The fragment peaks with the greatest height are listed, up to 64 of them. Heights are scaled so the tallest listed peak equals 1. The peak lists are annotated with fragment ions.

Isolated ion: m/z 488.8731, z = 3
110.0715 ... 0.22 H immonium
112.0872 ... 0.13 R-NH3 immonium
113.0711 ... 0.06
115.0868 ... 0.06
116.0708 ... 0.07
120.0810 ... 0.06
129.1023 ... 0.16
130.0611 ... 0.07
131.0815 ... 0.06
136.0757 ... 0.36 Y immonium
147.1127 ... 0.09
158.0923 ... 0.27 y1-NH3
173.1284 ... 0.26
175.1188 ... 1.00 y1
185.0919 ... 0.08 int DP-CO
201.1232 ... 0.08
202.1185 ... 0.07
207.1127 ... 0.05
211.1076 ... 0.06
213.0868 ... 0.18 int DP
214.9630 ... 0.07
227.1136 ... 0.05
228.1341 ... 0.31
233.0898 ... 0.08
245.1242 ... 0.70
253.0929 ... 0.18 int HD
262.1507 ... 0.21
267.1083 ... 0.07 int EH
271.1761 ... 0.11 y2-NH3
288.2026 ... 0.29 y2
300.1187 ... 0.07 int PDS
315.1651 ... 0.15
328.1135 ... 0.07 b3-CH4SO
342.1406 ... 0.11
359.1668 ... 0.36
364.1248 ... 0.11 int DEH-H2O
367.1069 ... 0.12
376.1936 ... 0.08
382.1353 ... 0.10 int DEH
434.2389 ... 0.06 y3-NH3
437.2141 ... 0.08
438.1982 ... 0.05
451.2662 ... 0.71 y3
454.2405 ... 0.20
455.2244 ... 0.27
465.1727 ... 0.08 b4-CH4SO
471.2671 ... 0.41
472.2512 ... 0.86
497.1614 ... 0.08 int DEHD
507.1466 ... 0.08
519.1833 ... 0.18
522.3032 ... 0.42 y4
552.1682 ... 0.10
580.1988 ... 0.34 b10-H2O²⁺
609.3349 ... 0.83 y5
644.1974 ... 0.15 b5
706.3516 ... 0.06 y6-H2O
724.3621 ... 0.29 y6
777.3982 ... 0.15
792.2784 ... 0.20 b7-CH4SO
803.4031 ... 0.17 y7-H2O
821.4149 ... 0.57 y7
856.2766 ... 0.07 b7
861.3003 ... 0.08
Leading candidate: M(+15.99)DEHDPDSAYLR (prob. 0.99)
Elemental formula: C60H89N17O24S
Share of listed intensity explained: 55%
Bond coverage: 7 of 11
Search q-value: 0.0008
Precursor neutral mass: 1463.597 Da

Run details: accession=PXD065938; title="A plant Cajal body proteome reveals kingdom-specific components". Sample: Nicotiana benthamiana. Digestion protease: trypsin. Where isotope peaks gave a fragment's charge, it was converted to its singly charged m/z.